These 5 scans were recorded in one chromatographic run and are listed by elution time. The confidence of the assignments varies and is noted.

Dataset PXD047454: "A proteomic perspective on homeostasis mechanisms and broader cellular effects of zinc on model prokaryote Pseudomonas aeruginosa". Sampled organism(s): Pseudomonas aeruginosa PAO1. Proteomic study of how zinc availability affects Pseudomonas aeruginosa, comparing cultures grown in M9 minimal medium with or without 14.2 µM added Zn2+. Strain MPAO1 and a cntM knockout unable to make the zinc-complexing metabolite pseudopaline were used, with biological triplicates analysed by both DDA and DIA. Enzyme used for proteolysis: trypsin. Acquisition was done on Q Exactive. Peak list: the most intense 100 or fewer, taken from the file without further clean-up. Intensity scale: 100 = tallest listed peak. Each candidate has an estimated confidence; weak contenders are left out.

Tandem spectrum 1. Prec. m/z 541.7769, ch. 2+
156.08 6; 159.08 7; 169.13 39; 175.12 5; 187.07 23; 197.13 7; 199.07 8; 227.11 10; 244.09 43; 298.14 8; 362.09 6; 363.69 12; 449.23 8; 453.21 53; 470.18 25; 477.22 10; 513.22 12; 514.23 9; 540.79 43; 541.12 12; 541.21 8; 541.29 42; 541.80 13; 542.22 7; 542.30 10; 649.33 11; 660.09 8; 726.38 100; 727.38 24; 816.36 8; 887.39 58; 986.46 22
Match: DAGIPPEQQK
Confidence: 70%
Fragment matches:
| m/z | ion |
|---|---|
| 159.08 | a2 |
| 187.07 | b2 |
| 244.09 | b3 |
| 363.69 | y6^2 |
| 726.38 | y6 |
| 727.38 | y6 M+1 |

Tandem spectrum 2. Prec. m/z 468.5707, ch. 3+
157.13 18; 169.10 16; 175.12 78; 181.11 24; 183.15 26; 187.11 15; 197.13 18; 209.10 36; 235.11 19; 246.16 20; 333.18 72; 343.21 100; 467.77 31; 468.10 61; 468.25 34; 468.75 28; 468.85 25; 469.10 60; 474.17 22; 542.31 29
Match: no confident match

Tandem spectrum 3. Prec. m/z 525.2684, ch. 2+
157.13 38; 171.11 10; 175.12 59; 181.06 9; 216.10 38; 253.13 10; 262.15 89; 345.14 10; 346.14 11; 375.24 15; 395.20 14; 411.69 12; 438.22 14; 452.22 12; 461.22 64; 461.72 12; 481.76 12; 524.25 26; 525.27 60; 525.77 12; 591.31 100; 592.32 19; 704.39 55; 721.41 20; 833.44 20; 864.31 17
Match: TNEISEISR as its M+1 isotope
Confidence: 90%
Order not shown by the fragments: T1-N2, S5-E6
Fragment matches:
| m/z | ion |
|---|---|
| 175.12 | y1 |
| 216.10 | b2 |
| 262.15 | y2 |
| 345.14 | b3 |
| 375.24 | y3 |
| 591.31 | y5 |
| 704.39 | y6 |
| 833.44 | y7 |

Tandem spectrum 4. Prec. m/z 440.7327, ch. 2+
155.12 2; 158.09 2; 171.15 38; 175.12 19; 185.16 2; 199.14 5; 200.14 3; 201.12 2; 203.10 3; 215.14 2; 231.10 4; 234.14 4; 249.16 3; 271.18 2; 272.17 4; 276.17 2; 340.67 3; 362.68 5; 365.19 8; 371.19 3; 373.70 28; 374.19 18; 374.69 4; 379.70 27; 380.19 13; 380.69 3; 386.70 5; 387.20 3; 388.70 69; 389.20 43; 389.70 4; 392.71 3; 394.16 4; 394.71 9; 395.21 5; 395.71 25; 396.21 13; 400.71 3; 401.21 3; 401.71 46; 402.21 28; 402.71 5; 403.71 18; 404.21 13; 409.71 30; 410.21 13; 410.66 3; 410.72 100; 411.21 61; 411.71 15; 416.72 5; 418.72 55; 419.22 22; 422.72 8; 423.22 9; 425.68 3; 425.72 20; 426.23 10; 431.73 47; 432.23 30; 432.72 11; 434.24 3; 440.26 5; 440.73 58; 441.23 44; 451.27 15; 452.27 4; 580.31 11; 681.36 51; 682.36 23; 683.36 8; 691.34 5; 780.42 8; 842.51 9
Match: no reliable match

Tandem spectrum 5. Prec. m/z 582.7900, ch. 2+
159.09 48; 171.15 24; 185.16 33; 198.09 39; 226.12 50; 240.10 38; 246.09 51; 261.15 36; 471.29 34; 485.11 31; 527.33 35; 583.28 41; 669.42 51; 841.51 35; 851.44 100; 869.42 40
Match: MNLSM[Oxidation]TPINK
Confidence: 55%
Fragment matches:
| m/z | ion |
|---|---|
| 246.09 | b2 |
| 261.15 | y2 |
| 471.29 | y4 |